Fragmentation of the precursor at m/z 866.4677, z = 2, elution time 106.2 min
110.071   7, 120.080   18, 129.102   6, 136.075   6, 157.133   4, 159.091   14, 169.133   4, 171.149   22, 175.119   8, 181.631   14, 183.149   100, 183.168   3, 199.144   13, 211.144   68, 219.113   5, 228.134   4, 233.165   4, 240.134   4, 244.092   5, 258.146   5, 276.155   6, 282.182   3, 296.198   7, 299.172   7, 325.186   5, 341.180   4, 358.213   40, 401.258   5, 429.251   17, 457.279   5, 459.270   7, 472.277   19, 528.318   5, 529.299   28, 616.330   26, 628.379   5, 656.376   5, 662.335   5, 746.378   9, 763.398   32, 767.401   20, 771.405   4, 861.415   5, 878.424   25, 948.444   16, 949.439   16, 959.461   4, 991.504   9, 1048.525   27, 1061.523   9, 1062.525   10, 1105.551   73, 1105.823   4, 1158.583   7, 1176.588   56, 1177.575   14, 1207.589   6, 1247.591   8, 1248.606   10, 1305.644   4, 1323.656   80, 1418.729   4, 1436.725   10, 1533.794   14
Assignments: 276.155 -> y2 +EK, 472.277 -> y4 +PV, 529.299 -> y5 +G, 616.330 -> y6 +S, 763.398 -> y7 +F, 878.424 -> y8 +D, 991.504 -> y9 +L, 1048.525 -> y10 +G, 1105.551 -> y11 +G, 1176.588 -> y12 +A, 1323.656 -> y13 +F, 662.335 -> y13(2+), 1533.794 -> y15 +PI, 767.401 -> y15(2+), 199.144 -> b2 +VV, 296.198 -> b3 +P, 129.102 -> y1-H2O, 258.146 -> y2-H2O, 746.378 -> y7-NH3, 1158.583 -> y12-H2O, 1305.644 -> y13-H2O, 1418.729 -> y14-H2O, 171.149 -> a2, 183.149 -> internal PI-CO, 211.144 -> internal PI, 219.113 -> internal FA, 228.134 -> internal GGL, 299.172 -> internal AGGL, 341.180 -> internal SGPV, 358.213 -> internal PIF, 429.251 -> internal PIFA, 457.279 -> internal VPIF, 120.080 -> F immonium
ID: VVPIFAGGLDFSGPVEK 99%
Mods: none
Molecular formula: C82H126N18O23
Error: -2.0 ppm
Bonds covered: 13 of 16
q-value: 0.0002

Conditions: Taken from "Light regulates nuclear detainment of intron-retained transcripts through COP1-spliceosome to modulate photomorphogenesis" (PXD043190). The material is from Arabidopsis thaliana. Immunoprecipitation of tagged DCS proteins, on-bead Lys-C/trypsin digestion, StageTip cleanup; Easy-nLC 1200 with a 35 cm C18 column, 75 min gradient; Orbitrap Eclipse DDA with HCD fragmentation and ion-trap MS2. Experimental condition: genotype: DCS3 overexpression (HA tag); treatment: immunoprecipitation bait DCS3 (HA tag). Protein cleavage by trypsin. Acquired with HCD fragmentation.